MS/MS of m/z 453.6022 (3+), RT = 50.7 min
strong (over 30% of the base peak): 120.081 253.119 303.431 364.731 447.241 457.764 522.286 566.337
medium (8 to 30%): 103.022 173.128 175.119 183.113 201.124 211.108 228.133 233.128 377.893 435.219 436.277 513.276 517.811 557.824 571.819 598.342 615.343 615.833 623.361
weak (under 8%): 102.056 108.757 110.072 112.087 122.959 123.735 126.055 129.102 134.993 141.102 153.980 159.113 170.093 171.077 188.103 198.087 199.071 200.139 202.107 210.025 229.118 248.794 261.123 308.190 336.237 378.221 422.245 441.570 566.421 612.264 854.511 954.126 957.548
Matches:
1. LNPYAEVLKRR (high)
Mods: none
Elemental formula: C61H103N19O16
Precursor mass error: +1.3 ppm
Bond coverage: 6 of 10
Neutral mass: 1357.785 Da
Order not shown by the fragments: A5-E6, V7-R10
Fragment ions: 175.119 = y1, 336.237 = y5++, 436.277 = y7++, 517.811 = y8++, 566.337 = y9++, 377.893 = y9+++, 623.361 = y10++, 228.133 = b2, 854.511 = y7-NH3, 557.824 = y9-NH3++, 211.108 = b2-NH3, 200.139 = a2, 102.056 = imm E, 112.087 = imm R-NH3

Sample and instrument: Source organism: Drosophila virilis. Conditions of this sample: treatment: FLAG-only control pull-down; extract: anti-FLAG affinity purification, on-bead tryptic digest. The peptides come from proteins digested with trypsin. Instrument: Q Exactive HF (fragmentation by HCD).